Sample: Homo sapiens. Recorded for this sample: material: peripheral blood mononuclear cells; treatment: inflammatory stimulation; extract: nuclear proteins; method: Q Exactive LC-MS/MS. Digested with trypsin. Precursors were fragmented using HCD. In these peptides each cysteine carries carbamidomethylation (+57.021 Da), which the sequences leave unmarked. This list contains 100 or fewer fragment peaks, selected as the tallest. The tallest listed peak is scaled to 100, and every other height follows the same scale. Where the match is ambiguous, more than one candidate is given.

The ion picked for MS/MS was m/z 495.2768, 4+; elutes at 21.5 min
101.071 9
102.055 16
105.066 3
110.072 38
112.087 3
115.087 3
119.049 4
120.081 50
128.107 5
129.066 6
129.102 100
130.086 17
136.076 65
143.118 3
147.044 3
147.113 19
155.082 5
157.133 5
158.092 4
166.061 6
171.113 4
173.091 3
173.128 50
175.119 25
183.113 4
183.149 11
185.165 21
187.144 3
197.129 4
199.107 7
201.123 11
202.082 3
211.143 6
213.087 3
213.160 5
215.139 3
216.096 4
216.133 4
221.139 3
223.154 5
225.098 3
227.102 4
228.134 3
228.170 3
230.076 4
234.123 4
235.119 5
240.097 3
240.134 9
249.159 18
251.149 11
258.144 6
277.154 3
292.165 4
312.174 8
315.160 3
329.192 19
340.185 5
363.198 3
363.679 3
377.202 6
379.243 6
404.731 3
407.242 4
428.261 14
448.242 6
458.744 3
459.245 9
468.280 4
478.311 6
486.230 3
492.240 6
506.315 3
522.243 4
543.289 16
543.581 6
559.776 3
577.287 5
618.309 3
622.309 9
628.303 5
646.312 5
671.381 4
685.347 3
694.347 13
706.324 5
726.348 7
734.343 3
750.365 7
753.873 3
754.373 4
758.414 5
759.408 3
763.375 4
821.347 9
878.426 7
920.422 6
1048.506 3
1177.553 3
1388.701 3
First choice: IVKIHPLEKVDEEATEK (near certain)
Mods: none | Formula: C88H148N22O29 | Theoretical neutral mass: 1977.0783 Da | Taxon: Homo sapiens | Residues whose order the peaks leave open: I1-V2, K3-H5, P6-L7, T15-E16
Peak identities:
102.055	E immonium
110.072	H immonium
129.102	y1-H2O+
130.086	y1-NH3+
147.113	y1+
185.165	a2+
213.160	b2+
258.144	y2-H2O+
377.202	y3+
448.242	y4+
577.287	y5+
685.347	y12-H2O++
694.347	y12++
706.324	y6+
753.873	y13-H2O++
754.373	y13-NH3++
821.347	y7+
920.422	y8+
1048.506	y9+
1177.553	y10+
Looks chimeric with: YLNSQQQYFHR (3+), giving y1+ 175.119, b2+ 277.154, y3+ 459.245, y4+ 622.309, b6+ 734.343, y5+ 750.365, y6+ 878.426